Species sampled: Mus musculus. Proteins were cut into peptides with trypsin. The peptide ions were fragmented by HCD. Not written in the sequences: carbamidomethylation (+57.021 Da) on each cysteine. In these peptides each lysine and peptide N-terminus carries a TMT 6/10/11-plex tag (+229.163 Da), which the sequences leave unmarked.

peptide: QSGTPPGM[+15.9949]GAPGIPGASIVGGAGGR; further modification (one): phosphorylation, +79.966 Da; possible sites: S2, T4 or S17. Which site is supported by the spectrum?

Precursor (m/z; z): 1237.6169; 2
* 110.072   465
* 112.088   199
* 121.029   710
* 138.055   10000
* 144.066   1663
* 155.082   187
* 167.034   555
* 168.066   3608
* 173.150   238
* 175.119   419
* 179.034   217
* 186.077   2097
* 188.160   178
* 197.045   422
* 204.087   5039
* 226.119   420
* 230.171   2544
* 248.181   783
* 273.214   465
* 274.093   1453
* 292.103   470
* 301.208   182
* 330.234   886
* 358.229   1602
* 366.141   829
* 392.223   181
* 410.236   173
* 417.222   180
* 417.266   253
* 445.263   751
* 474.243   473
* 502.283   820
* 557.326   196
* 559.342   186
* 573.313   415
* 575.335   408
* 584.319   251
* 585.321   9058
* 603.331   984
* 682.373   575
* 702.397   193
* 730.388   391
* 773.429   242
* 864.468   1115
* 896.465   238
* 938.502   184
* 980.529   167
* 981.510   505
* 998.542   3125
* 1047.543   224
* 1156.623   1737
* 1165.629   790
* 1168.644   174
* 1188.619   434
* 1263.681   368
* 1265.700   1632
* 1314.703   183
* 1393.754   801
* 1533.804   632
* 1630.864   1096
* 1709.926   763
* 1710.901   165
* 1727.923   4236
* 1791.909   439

There is a fit between b2 at 445.263 and b3 at 502.283 and T4, and none between b2 at 445.263 and b3 at 502.283 and S2. The fragment evidence, y12 at 998.542, y15 at 1265.700 and y17 at 1393.754, agrees with T4 but not with S17. It is on T4, making the peptide QSGT[+79.9663]PPGM[+15.9949]GAPGIPGASIVGGAGGR.

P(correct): 0.99
Matched peaks:
- Imm-R-NH3, 112.088
- y1, 175.119
- internal-GAP, 226.119
- cleaved tag, 230.171
- a1, 330.234
- b1, 358.229
- y5, 417.222
- a2, 417.266
- b2, 445.263
- y6, 474.243
- b3, 502.283
- y7, 573.313
- b4-H3PO4, 585.321
- b5-H3PO4, 682.373
- y9, 773.429
- y21-CH4SO²⁺, 864.468
- y21²⁺, 896.465
- y12-H2O, 980.529
- y12-NH3, 981.510
- y12, 998.542
- y14, 1168.644
- prec-H3PO4²⁺, 1188.619
- y15, 1265.700
- y17, 1393.754
- y20-CH4SO, 1630.864
- y21-CH4SO, 1727.923
- y21, 1791.909